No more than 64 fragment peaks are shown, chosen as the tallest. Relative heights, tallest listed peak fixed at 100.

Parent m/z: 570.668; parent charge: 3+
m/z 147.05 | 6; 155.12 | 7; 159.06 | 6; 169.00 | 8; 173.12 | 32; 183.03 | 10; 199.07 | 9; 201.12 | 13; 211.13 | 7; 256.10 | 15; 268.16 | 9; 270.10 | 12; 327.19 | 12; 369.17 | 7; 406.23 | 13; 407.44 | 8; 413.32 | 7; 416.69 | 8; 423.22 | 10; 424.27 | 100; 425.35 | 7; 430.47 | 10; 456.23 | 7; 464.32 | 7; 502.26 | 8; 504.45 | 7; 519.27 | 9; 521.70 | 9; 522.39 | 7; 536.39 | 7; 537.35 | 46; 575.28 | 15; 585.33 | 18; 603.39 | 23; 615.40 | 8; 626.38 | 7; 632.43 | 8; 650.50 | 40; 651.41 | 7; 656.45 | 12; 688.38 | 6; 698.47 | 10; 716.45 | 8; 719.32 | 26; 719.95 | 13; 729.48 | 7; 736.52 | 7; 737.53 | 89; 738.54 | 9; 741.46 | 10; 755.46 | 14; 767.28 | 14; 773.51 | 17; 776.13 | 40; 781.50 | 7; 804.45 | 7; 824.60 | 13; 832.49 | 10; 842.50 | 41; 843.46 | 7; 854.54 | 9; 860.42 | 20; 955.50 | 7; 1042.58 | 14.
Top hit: TPIGSFLGSLSLLPATK[+8.0142] - 0.98
Mods: a heavy SILAC label on K17; Monoisotopic mass: 1708.9855 Da; Intensity explained: 60%; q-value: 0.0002; Source protein: Acetyl-CoA acetyltransferase, mitochondrial (ACAT1, P24752); Observed mass: 1708.982 Da
Ions assigned: 424.27 (y4) | 737.53 (y7) | 537.35 (y5) | 842.50 (b9-H2O) | 650.50 (y6) | 603.39 (b6) | 860.42 (b9) | 585.33 (b6-H2O) | 773.51 (b8) | 256.10 (y2) | 575.28 (a6) | 1042.58 (b11-H2O) | 755.46 (b8-H2O) | 406.23 (y4-H2O) | 327.19 (y3) | 698.47 (b7-H2O) | 199.07 (b2) | 519.27 (y5-H2O) | 738.54 (y7 isotope) | 632.43 (y6-H2O) | 716.45 (b7) | 955.50 (b10-H2O) | 155.12 (y1) | 425.35 (y4 isotope) | 456.23 (b5) | 369.17 (b4) | 651.41 (y6 isotope) | 843.46 (b9-H2O isotope) | 688.38 (a7)

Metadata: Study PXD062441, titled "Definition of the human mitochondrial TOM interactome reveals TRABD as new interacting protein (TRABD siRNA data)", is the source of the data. Sample from Homo sapiens. Sample conditions: strain: HEK293 Flp-In T-REx; material: whole cell lysate; medium: SILAC DMEM high glucose with 10% dialyzed FBS; time: 72 h after siRNA transfection; silac mix: TRABD siRNA versus non-targeting siRNA. The protease here was trypsin. Recorded with HCD fragmentation (instrument: Orbitrap Ascend). Fragment masses are of low resolution, good to about 0.5 m/z.